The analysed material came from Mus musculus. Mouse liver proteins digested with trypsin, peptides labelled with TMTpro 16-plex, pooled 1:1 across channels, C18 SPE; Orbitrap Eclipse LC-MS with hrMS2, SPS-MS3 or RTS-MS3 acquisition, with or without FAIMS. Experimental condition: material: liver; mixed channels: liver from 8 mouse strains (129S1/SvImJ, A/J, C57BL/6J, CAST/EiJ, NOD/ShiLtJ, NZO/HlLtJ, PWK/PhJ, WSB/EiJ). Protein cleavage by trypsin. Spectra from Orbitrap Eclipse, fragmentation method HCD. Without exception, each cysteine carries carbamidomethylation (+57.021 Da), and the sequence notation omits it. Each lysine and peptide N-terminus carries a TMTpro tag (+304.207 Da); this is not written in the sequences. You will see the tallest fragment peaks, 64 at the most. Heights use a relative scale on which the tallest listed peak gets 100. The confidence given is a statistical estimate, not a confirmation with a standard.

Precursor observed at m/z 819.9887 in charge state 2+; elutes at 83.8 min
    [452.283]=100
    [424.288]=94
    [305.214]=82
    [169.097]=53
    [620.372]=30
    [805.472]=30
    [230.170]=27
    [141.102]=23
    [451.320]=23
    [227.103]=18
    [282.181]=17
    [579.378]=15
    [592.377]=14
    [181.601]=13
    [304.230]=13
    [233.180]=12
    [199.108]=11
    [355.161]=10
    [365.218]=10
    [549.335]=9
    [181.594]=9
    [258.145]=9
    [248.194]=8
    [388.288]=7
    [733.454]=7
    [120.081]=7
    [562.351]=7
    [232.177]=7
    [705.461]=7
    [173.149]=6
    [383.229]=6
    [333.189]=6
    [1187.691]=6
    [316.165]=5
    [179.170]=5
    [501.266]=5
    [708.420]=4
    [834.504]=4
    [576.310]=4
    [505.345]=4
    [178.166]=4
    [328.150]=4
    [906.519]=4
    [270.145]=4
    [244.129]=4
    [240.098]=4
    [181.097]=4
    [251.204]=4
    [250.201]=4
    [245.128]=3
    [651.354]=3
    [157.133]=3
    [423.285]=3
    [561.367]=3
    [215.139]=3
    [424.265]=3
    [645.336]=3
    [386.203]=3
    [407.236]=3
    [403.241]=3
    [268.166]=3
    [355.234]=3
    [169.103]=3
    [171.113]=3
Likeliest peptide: FPALTPEQK
Assignment confidence: 0.99
Alternatives: -
PTMs: only the fixed ones
Molecular formula: C64[13C]14H125N13[15N]4O20
Precursor error: -0.6 ppm
Matched intensity: 75%
Bonds covered: 8 of 8
Protein match: Fructose-bisphosphate aldolase B (Aldob, Q91Y97)
Precursor neutral mass: 1637.963 Da
Interpreted peaks:
    [452.283]=100 <b1>
    [424.288]=94 <a1>
    [305.214]=82 <cleaved tag>
    [169.097]=53 <int. PA>
    [620.372]=30 <b3>
    [805.472]=30 <y4>
    [230.170]=27 <?>
    [141.102]=23 <int. PA-CO>
    [451.320]=23 <y1>
    [227.103]=18 <int. PE>
    [282.181]=17 <int. PAL>
    [579.378]=15 <y2>
    [592.377]=14 <a3>
    [181.601]=13 <?>
    [304.230]=13 <?>
    [233.180]=12 <?>
    [199.108]=11 <int. TP>
    [355.161]=10 <int. PEQ>
    [365.218]=10 <?>
    [549.335]=9 <b2>
    [181.594]=9 <?>
    [258.145]=9 <?>
    [248.194]=8 <?>
    [388.288]=7 <?>
    [733.454]=7 <b4>
    [120.081]=7 <imm(F)>
    [562.351]=7 <y2-NH3>
    [232.177]=7 <?>
    [705.461]=7 <a4>
    [173.149]=6 <?>
    [383.229]=6 <int. PALT>
    [333.189]=6 <?>
    [1187.691]=6 <y8>
    [316.165]=5 <?>
    [179.170]=5 <?>
    [501.266]=5 <?>
    [708.420]=4 <y3>
    [834.504]=4 <b5>
    [576.310]=4 <?>
    [505.345]=4 <?>
    [178.166]=4 <?>
    [328.150]=4 <int. TPE>
    [906.519]=4 <y5>
    [270.145]=4 <?>
    [244.129]=4 <?>
    [240.098]=4 <?>
    [181.097]=4 <int. TP-H2O>
    [251.204]=4 <?>
    [250.201]=4 <?>
    [245.128]=3 <?>
    [651.354]=3 <?>
    [157.133]=3 <?>
    [423.285]=3 <?>
    [561.367]=3 <y2-H2O>
    [215.139]=3 <int. LT>
    [424.265]=3 <?>
    [645.336]=3 <?>
    [386.203]=3 <?>
    [407.236]=3 <?>
    [403.241]=3 <y4 2+>
    [268.166]=3 <?>
    [355.234]=3 <?>
    [169.103]=3 <?>
    [171.113]=3 <int. TP-CO>